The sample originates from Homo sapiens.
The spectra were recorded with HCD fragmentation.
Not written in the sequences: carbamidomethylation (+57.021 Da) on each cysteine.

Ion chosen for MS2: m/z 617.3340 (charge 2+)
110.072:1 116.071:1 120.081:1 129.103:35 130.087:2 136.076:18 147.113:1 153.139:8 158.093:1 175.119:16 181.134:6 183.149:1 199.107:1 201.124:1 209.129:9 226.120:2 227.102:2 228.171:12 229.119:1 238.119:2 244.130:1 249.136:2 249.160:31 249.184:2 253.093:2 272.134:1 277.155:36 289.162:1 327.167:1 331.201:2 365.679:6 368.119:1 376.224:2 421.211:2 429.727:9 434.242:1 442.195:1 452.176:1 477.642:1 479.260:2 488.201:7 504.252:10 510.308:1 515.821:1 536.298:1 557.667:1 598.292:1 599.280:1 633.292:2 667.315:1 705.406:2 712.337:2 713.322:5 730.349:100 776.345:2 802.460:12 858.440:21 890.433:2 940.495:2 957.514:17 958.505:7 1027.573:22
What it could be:
1. YLVKPENTNR, 0.99
Mods: none
Monoisotopic mass: 1232.6513 Da
Mass error: +1.7 ppm
Protein's organism: Homo sapiens
Fragment assignments: 136.076 Imm-Y, 158.093 y1-NH3+, 175.119 y1+, 199.107 internal-PE-CO, 227.102 internal-PE, 228.171 internal-VK, 249.160 a2+, 272.134 y2-NH3+, 277.155 b2+, 289.162 y2+, 365.679 y6++, 376.224 b3+, 421.211 y7-NH3++, 429.727 y7++, 442.195 internal-PENT, 479.260 y8++, 504.252 y4+, 633.292 y5+, 712.337 y6-H2O+, 713.322 y6-NH3+, 730.349 y6+, 858.440 y7+, 940.495 y8-NH3+, 957.514 y8+